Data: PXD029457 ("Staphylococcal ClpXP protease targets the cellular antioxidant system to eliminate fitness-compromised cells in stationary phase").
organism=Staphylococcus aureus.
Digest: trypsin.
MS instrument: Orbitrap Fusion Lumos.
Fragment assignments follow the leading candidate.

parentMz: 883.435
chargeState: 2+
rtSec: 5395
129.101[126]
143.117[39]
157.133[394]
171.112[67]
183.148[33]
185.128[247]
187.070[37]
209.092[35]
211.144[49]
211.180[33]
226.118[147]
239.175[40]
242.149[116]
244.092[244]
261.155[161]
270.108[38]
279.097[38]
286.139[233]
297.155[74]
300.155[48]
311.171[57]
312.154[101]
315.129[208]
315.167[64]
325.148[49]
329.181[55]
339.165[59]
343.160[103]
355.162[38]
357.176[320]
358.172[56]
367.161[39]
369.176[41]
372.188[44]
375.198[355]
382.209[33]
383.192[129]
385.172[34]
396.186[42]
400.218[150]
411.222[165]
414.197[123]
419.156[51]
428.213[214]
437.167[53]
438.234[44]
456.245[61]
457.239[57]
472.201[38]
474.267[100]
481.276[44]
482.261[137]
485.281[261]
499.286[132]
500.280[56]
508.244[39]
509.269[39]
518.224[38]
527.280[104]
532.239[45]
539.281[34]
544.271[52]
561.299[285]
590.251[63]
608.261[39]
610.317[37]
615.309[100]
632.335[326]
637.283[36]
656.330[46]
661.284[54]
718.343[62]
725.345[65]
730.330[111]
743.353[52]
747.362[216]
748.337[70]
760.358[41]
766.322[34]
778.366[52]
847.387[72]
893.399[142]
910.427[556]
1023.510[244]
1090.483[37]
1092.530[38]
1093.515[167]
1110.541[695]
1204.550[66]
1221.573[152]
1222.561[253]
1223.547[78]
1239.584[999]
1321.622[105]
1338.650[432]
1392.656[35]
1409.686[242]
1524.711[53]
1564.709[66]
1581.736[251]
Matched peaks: 261.155 is y2 +KN, 375.198 is y3 +N, 474.267 is y4 +V, 561.299 is y5 +S, 632.335 is y6 +A, 747.362 is y7 +D, 910.427 is y8 +Y, 1023.510 is y9 +I, 1110.541 is y10 +S, 1239.584 is y11 +E, 1338.650 is y12 +V, 1409.686 is y13 +A, 1524.711 is y14 +D, 1581.736 is y15 +G, 185.128 is b2 +AL, 242.149 is b3 +G, 357.176 is b4 +D, 428.213 is b5 +A, 527.280 is b6 +V, 656.330 is b7 +E, 743.353 is b8 +S, 358.172 is y3-NH3, 457.239 is y4-NH3, 544.271 is y5-NH3, 615.309 is y6-NH3, 730.330 is y7-NH3, 893.399 is y8-NH3, 1092.530 is y10-H2O, 1093.515 is y10-NH3, 1221.573 is y11-H2O, 1222.561 is y11-NH3, 1321.622 is y12-NH3, 1392.656 is y13-NH3, 1564.709 is y15-NH3, 339.165 is b4-H2O, 509.269 is b6-H2O, 725.345 is b8-H2O, 157.133 is a2, 329.181 is a4, 400.218 is a5, 499.286 is a6, 143.117 is LG-CO internal, 171.112 is LG internal, 187.070 is DA internal, 244.092 is GDA internal, 279.097 is YD internal, 286.139 is LGD internal, 300.155 is AVE internal, 343.160 is GDAV internal, 372.188 is ASVN internal, 437.167 is YDAS internal
Candidate peptides:
- ALGDAVESIYDASVNKN [0.99]
Mods: none
Chemical formula: C75H120N20O29
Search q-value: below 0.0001
Protein match: Fructose-bisphosphate aldolase class 1 (fda, P67472)
Residues: 280-296
Residues the ladder does not order: A1-L2, K16-N17